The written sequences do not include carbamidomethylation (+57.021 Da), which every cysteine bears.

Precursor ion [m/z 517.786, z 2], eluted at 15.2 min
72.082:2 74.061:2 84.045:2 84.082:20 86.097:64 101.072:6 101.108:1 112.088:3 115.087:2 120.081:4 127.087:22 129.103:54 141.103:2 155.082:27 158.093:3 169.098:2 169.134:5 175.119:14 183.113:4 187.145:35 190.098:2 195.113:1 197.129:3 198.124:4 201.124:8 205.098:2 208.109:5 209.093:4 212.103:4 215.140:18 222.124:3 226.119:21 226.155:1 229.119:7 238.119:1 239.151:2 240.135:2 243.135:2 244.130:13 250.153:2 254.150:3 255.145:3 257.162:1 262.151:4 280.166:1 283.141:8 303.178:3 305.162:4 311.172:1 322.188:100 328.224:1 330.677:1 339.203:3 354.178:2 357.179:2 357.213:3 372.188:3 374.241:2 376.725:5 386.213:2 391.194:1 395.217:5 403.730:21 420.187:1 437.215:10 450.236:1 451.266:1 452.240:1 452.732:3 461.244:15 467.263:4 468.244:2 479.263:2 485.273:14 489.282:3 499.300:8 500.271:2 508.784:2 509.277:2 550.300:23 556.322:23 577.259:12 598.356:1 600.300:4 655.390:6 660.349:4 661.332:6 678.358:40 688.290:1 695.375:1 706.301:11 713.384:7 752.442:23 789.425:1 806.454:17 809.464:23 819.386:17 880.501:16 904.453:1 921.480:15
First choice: IDKQIDFR (very high)
Share of listed intensity explained: 52%
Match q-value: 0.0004
Protein match: Desmoplakin (DSP, P15924)
Species: Homo sapiens
What each peak is: 175.119 -> y1, 322.188 -> y2, 437.215 -> y3, 550.300 -> y4, 678.358 -> y5, 806.454 -> y6, 403.730 -> y6++, 921.480 -> y7, 461.244 -> y7++, 229.119 -> b2, 357.213 -> b3, 485.273 -> b4, 598.356 -> b5, 713.384 -> b6, 158.093 -> y1-NH3, 305.162 -> y2-NH3, 420.187 -> y3-NH3, 660.349 -> y5-H2O, 661.332 -> y5-NH3, 330.677 -> y5-H2O++, 789.425 -> y6-NH3, 395.217 -> y6-NH3++, 904.453 -> y7-NH3, 452.240 -> y7-H2O++, 452.732 -> y7-NH3++, 339.203 -> b3-H2O, 467.263 -> b4-H2O, 468.244 -> b4-NH3, 695.375 -> b6-H2O, 201.124 -> a2, 508.784 -> parent-H2O++, 509.277 -> parent-NH3++, 244.130 -> int(DK), 257.162 -> int(KQ), 357.179 -> int(QID), 372.188 -> int(DKQ), 84.045 -> Q-NH3 immonium, 84.082 -> K-NH3 immonium, 86.097 -> L/I immonium, 101.072 -> Q immonium, 101.108 -> K immonium, 112.088 -> R-NH3 immonium, 120.081 -> F immonium
Probably mixed in: TLLEGEESR [z=2] - 215.140 -> b2, 262.151 -> y2, 328.224 -> b3, 391.194 -> y3, 577.259 -> y5, 706.301 -> y6, 819.386 -> y7

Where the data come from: The sample was obtained from Homo sapiens. Sample details: material: skin; fraction: upper gel band. Digest: trypsin. Instrument: Orbitrap Eclipse, HCD.